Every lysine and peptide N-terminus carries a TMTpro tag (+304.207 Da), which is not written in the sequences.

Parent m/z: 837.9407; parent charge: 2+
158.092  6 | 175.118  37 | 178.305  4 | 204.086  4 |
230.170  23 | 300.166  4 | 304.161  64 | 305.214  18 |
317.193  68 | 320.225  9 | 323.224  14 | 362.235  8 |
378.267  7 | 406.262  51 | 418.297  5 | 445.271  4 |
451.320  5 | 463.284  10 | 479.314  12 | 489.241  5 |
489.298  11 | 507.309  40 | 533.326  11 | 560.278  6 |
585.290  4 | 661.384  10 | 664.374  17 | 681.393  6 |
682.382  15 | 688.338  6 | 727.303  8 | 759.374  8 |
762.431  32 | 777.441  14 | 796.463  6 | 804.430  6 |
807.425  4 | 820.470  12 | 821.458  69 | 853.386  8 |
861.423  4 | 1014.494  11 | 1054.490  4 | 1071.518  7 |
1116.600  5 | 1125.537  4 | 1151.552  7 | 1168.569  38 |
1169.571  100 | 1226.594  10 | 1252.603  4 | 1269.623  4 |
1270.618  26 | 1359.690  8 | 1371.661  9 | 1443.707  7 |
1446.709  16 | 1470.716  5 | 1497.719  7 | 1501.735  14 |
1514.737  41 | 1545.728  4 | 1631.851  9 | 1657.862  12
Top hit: TTPGPGTAQAGDAAR, probability 99%
Mods: only the fixed ones
Chemical formula: C63[13C]7H116N20[15N]2O25
Calculated mass: 1673.8658 Da
Precursor mass error: +0.7 ppm
Protein match: Synaptogyrin-3 (Syngr3, Q8R191)
Protein's organism: Mus musculus
Order not fixed by the main ion series: P5-T7, G11-D12
Ion assignments:
ion	m/z
y3	317.193
b1	406.262
b2	507.309
y13	1168.569
y1	175.118
cleaved tag	305.214
a2	479.314
y11	1014.494
b2-18	489.298
b4	661.384
y8	759.374
y12	1071.518
a1	378.267
y13-17	1151.552
y7	688.338
y6	560.278
y1-17	158.092
y5	489.241
y14	1269.623
y3-17	300.166
y12-17	1054.490

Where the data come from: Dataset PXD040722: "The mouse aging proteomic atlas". Sample organism: Mus musculus. Sample conditions: strain: C57BL/6J; genotype: wild type; mixed in run: ages 6, 15, 24 and 30 months. Digestion enzyme: trypsin. The instrument was Orbitrap Fusion Lumos.